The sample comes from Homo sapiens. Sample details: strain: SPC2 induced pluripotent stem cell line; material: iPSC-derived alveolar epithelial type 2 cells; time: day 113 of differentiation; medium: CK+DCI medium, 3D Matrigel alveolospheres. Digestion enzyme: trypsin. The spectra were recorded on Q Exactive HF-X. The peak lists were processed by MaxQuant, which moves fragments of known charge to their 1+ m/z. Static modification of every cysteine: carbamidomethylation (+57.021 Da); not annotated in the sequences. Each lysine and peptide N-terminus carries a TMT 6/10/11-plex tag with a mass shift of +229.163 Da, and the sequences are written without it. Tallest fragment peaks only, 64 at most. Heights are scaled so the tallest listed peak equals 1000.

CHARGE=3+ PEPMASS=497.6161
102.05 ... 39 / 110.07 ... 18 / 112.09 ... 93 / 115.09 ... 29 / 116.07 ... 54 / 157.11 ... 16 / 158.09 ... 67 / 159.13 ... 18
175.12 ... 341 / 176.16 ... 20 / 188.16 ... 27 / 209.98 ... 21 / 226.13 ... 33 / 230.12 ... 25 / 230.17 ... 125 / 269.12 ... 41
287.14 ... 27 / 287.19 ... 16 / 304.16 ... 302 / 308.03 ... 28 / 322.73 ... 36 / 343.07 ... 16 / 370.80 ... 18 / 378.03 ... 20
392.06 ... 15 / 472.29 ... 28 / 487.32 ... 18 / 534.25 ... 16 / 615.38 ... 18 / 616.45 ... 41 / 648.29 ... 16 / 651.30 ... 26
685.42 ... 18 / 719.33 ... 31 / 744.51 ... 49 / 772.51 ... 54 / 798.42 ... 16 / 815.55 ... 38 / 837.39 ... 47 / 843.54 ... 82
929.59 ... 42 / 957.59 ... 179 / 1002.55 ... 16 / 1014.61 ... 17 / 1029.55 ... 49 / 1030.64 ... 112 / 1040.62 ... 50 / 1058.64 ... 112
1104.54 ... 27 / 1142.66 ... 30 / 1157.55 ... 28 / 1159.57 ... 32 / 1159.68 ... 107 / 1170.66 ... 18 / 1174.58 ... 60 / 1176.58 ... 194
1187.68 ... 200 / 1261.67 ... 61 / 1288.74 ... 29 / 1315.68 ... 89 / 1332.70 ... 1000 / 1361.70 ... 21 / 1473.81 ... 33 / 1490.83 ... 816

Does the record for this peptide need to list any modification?
No.

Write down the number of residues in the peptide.
Its length is 9 residues.

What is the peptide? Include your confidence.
{"GKQANTEER": "secure, 99%"}

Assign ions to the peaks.
102.05 immonium E; 112.09 immonium R-NH3; 157.11 y1-H2O; 158.09 y1-NH3; 175.12 y1; 230.17 intact tag; 287.14 y2-NH3; 287.19 b1; 304.16 y2; 322.73 b2^2; 534.25 y4; 616.45 a2; 648.29 y5; 719.33 y6; 744.51 a3; 772.51 b3; 815.55 a4; 843.54 b4; 929.59 a5; 957.59 b5; 1030.64 a6; 1040.62 b6-H2O; 1058.64 b6; 1159.68 a7; 1170.66 b7-NH3; 1187.68 b7; 1490.83 parent